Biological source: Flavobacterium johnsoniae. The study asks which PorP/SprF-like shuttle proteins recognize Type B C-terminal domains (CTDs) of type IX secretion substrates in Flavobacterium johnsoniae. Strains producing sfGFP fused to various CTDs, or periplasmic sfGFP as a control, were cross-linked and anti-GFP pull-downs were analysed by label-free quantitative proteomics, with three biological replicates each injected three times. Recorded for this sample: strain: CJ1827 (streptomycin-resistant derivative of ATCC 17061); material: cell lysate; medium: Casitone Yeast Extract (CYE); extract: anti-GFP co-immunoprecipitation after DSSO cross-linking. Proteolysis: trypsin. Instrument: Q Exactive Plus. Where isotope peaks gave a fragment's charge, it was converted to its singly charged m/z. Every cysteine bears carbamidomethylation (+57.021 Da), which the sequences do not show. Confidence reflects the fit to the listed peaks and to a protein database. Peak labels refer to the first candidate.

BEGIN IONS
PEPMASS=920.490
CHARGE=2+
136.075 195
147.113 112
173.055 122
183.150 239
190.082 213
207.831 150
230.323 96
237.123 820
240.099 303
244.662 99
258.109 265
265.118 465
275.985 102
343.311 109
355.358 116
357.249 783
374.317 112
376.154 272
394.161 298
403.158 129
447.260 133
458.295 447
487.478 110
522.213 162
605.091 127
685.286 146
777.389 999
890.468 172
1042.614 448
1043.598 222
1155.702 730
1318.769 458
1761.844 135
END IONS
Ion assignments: 147.11 (y1 +K) | 357.25 (y3 +PL) | 458.30 (y4 +T) | 1042.61 (y9) | 1155.70 (y10 +L) | 1318.77 (y11 +Y) | 265.12 (b2 +TY) | 394.16 (b3 +E) | 522.21 (b4 +Q) | 685.29 (b5 +Y) | 376.15 (b3-H2O) | 237.12 (a2) | 240.10 (internal-EQ-H2O) | 258.11 (internal-EQ) | 136.08 (imm. Y)
Suggested sequence: TYEQYLQETILTPLK
Confidence: confident, 99%
Modified residues: none; Molecular formula: C85H134N18O27; Calculated mass: 1838.9666 Da; Share of listed intensity explained: 64%; Bond coverage: 8 of 14; Protein: Beta-lactamase peptidase family S12 (Fjoh_0500, A5FMN5); Protein positions: 195-209; Species: Flavobacterium johnsoniae; Neutral mass: 1838.965 Da; Residues the ladder does not order: T1-Y2, Q7-L11, P13-L14